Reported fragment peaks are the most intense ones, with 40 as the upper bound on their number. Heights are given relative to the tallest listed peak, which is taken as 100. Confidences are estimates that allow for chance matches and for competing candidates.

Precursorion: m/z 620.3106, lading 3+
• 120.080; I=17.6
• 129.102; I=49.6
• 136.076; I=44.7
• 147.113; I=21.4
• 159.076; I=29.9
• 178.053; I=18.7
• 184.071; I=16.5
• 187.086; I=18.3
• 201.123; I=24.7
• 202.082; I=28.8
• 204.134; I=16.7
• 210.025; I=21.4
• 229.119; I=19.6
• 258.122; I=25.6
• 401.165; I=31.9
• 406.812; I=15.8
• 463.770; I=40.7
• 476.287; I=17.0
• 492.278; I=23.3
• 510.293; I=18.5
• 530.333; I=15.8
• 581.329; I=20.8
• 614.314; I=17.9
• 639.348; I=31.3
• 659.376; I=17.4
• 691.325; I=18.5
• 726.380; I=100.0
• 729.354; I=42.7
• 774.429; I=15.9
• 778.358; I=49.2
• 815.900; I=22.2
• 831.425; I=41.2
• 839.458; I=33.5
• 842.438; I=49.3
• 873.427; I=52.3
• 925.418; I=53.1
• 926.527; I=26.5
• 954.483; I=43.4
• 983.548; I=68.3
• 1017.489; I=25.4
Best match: IDTRNELE(+57.02)SYAYSLK - highly likely
Modified residues: carbamidomethylation on E8 | Bonds covered: 8 of 14 | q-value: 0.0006 | Protein match: Endoplasmic reticulum chaperone BiP (Hspa5, P20029) | Location: 560-574 | Protein's organism: Mus musculus
Peak assignments:
- y1-H2O, 129.102
- imm Y, 136.076
- y1, 147.113
- a2, 201.123
- b2, 229.119
- y4-H2O, 492.278
- y4, 510.293
- y5, 581.329
- precursor-H2O+++, 614.314
- y6-H2O, 726.380
- b6, 729.354
- y13++, 815.900
- y7, 831.425
- b7, 842.438
- y14++, 873.427
- y8, 1017.489

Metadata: Sample organism: Mus musculus. Recorded for this sample: material: keratinocytes; genotype: Cre-inducible TurboID-MAP3K1 transgenic. The protease here was trypsin. Peptides were fragmented with HCD and the spectra were recorded on Orbitrap Eclipse.